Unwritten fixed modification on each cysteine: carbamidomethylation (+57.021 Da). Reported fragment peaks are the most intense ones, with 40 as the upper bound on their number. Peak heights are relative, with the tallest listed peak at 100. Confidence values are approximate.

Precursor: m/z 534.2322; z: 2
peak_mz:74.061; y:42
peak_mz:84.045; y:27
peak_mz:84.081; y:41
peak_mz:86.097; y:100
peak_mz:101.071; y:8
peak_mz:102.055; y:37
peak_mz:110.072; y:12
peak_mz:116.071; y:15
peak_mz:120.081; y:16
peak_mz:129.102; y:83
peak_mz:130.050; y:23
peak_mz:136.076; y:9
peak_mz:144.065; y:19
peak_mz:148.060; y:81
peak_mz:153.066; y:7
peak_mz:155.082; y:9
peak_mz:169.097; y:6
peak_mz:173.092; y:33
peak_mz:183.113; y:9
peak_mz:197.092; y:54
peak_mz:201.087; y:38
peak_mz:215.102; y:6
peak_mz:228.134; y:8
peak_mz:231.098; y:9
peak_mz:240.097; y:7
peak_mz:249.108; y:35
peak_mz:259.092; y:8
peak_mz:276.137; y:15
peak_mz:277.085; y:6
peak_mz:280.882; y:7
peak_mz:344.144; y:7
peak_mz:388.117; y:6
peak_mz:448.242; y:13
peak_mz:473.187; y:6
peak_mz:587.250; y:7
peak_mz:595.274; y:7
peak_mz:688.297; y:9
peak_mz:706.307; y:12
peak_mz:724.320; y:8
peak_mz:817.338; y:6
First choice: (+42.01)-TAEEM(+15.99)KATE (prob. 99%)
Mods: acetylation on the N-terminus and oxidation on M5 | Chemical formula: C42H70N10O20S | Theoretical neutral mass: 1066.4489 Da | Error: +0.9 ppm | Share of listed intensity explained: 52% | Backbone bonds with an ion: 7 of 8 | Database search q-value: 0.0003 | Observed mass: 1066.450 Da
Labelled peaks:
y1: 148.06
b2-H2O: 197.09
imm(T): 74.06
imm(K-NH3): 84.08
imm(E): 102.06
y2: 249.11
imm(E-H2O): 84.05
y1-H2O: 130.05
b1: 144.07
a1: 116.07
y4: 448.24
y6-H2O: 706.31
y2-H2O: 231.10
y6: 724.32
b3: 344.14
y5: 595.27
b4: 473.19
b2: 215.10

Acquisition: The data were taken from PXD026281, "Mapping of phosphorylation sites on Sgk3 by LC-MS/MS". Species sampled: Homo sapiens. Experimental condition: strain: HEK 293T cells (expression host); material: purified recombinant Sgk3 protein; extract: GluC digest. The digestion used Glu-C. Instrument for these spectra: Q Exactive. Charge deconvolution was applied to those fragments whose charge was readable.